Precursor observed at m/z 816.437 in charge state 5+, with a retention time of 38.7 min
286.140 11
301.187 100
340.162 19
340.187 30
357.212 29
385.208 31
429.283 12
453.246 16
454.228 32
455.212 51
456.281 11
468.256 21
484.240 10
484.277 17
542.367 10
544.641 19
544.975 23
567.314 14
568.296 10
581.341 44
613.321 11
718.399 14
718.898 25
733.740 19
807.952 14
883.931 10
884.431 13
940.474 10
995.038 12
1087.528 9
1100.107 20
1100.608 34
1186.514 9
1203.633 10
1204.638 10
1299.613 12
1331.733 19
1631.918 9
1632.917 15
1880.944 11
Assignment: VGDIVESGENADIKPGNALPLEN[Deamidated]IPVGTEIHNIELKPGK
Estimated probability: 70%
Competing matches: VGDIVESGENADIKPGNALPLENIPVGTEIHN[Deamidated]IELKPGK (prob. 10%)
Positional isomers that this scan does not fully resolve.
Fragment matches for the first candidate: y3 301.187, y4 429.283, y5 542.367, y13²⁺ 718.399, y15 1631.918, y15³⁺ 544.641, y18²⁺ 995.038, y20²⁺ 1100.107, y20³⁺ 733.740, b4 385.208, b5 484.277, b6 613.321, b12 1186.514, b13 1299.613, b18²⁺ 883.931, b19²⁺ 940.474, y15-NH3²⁺ 807.952, a4 357.212, a5 456.281, int(GDI) 286.140, int(PGNA) 340.162, int(PLE) 340.187, int(PGNAL) 453.246, int(PLEN[Deamidated]) 455.212, int(PVGTE) 484.240, int(PLEN[Deamidated]I) 568.296, y15³⁺ 13C 544.975, b18²⁺ 13C 884.431, y20²⁺ 13C 1100.608, y15 13C 1632.917

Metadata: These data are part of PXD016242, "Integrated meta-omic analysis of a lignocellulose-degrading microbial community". Recorded for this sample: organism: SEM1b microbial consortium (Ruminiclostridium thermocellum, Coprothermobacter proteolyticus, Methanothermobacter thermautotrophicus and others); material: cells from culture; medium: spruce cellulose medium; time: 13 h. The protease here was trypsin. Spectra were recorded on Q Exactive using HCD fragmentation.